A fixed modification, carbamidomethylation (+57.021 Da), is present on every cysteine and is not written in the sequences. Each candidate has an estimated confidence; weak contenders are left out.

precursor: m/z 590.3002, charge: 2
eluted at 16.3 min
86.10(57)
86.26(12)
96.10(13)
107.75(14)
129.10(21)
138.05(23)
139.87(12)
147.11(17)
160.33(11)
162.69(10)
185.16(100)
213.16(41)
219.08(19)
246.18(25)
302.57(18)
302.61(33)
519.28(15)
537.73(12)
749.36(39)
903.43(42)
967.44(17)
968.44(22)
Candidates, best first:
1. LVAM(ox)TETGDVK - high, 99%
PTMs: oxidation on M4; Mass error: +0.5 ppm; Share of listed intensity explained: 61%; Taxon: Aspergillus brasiliensis; Observed mass: 1178.586 Da; Order taken from the database: L1-V2, A3-M4, T5-E6, T7-D9
Assigned peaks: 185.16 = a_2; 86.10 = imm L/I; 213.16 = b_2; 749.36 = y_7; 246.18 = y_2; 129.10 = y_1-H2O; 219.08 = int AM(ox); 147.11 = y_1; 967.44 = y_9; 519.28 = y_5

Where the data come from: The sample comes from Aspergillus brasiliensis CBS 101740. The protein sample was treated with trypsin for digestion. Which instrument? Q Exactive HF.